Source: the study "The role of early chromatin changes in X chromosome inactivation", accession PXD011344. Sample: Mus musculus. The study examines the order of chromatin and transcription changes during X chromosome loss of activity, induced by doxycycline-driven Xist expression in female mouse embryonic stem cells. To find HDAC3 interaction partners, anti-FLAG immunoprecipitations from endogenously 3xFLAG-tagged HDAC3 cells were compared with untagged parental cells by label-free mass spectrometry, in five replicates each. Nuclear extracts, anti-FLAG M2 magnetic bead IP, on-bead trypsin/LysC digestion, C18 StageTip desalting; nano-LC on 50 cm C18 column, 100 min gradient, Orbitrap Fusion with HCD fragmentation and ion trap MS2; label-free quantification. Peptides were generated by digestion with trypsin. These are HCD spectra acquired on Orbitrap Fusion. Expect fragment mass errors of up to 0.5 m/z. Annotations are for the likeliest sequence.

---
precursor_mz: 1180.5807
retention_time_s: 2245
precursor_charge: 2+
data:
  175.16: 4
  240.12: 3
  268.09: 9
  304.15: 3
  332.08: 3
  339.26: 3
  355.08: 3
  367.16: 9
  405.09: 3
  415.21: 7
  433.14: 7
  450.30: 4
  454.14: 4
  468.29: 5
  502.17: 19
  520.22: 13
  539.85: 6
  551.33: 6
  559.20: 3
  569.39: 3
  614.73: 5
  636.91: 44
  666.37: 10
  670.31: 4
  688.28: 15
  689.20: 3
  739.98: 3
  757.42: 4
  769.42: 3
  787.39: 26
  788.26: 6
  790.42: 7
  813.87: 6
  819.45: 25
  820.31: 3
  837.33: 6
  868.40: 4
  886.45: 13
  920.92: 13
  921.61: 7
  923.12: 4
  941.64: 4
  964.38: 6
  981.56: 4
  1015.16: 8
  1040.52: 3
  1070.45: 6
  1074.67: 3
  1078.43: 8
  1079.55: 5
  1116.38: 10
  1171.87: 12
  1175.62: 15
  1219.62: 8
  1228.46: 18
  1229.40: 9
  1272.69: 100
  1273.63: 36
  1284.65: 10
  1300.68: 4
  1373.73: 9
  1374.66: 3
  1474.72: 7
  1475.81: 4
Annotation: 175.16 (y1), 569.39 (y4), 666.37 (y5), 981.56 (y8), 1078.43 (y9), 1175.62 (y10), 1272.69 (y11), 636.91 (y11 2+), 1373.73 (y12), 1474.72 (y13), 920.92 (y17 2+), 1015.16 (y19 2+), 1116.38 (y21 2+), 332.08 (b3), 433.14 (b4), 520.22 (b5), 688.28 (b7), 787.39 (b8), 886.45 (b9), 551.33 (y4-H2O), 502.17 (b5-H2O), 670.31 (b7-H2O), 769.42 (b8-H2O), 868.40 (b9-H2O), 1070.45 (b11-H2O), 405.09 (a4), 1171.87 (parent-H2O 2+), 689.20 (b7 13C), 788.26 (b8 13C), 1079.55 (y9 13C), 1273.63 (y11 13C), 1374.66 (y12 13C), 1475.81 (y13 13C)
Candidates, best first: {"(+42.01)-SSDTSPAVVTTPPPPSMPHKER": 0.99}
Modified residues: acetylation on the N-terminus
Theoretical neutral mass: 2359.1478 Da
Intensity explained: 69%
Backbone bonds with an ion: 15 of 21
Observed mass: 2359.147 Da